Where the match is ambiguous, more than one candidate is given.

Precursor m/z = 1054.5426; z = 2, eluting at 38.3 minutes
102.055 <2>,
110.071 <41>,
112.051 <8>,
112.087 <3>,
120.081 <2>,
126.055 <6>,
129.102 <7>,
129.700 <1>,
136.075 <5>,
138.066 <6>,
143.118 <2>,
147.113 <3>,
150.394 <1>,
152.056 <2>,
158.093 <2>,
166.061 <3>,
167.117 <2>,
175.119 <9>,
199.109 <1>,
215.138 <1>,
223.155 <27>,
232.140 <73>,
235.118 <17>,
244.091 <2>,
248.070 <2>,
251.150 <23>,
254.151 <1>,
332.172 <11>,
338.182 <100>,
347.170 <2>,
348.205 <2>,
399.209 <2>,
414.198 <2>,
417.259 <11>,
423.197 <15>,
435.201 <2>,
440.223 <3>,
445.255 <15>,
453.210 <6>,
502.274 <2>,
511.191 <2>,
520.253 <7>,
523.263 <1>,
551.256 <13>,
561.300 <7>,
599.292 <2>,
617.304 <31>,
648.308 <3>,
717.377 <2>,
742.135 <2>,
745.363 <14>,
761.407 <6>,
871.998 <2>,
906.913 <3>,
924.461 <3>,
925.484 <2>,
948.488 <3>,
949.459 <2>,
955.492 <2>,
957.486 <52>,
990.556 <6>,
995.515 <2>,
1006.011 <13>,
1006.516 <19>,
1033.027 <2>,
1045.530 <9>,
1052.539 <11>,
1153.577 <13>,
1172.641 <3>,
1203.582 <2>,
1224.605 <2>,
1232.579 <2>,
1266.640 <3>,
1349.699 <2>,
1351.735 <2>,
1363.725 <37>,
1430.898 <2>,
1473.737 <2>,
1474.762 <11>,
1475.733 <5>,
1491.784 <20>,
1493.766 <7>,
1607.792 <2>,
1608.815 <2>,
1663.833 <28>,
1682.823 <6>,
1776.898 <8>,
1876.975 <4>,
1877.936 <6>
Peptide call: PPHIGDQPLTGAYTVTLDGR, near certain, 99%
Mods: none | Elemental formula: C93H146N26O30 | Precursor error: +0.4 ppm | Bond coverage: 16 of 19 | Species: Homo sapiens
Labelled peaks:
immonium H: 110.071
immonium R-NH3: 112.087
immonium Y: 136.075
y1-NH3: 158.093
a2: 167.117
y1: 175.119
internal-LT: 215.138
internal-HI-CO: 223.155
y2: 232.140
internal-PH: 235.118
internal-DQ: 244.091
internal-HI: 251.150
b3: 332.172
y3: 347.170
internal-PHI: 348.205
internal-IGDQ: 414.198
a4: 417.259
internal-HIGD: 423.197
b4: 445.255
b5: 502.274
internal-PHIGD: 520.253
y5: 561.300
b6-H2O: 599.292
b6: 617.304
internal-PHIGDQ: 648.308
b7: 745.363
y7: 761.407
y8: 924.461
y18-H2O^2: 948.488
b9: 955.492
y18^2: 957.486
y9: 995.515
y19^2: 1006.011
y19^2 M+1: 1006.516
parent-H2O^2: 1045.530
y10: 1052.539
y11: 1153.577
y13: 1363.725
y14-NH3: 1474.762
y14: 1491.784
y16: 1663.833
y17: 1776.898
b18: 1876.975

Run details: Material from Homo sapiens was analysed. Conditions of this sample: run type: fraction series; strain: HCCLM3; material: cells; health: hepatocellular carcinoma; method: Q Exactive, data-dependent LC-MS/MS. Fragmentation: HCD.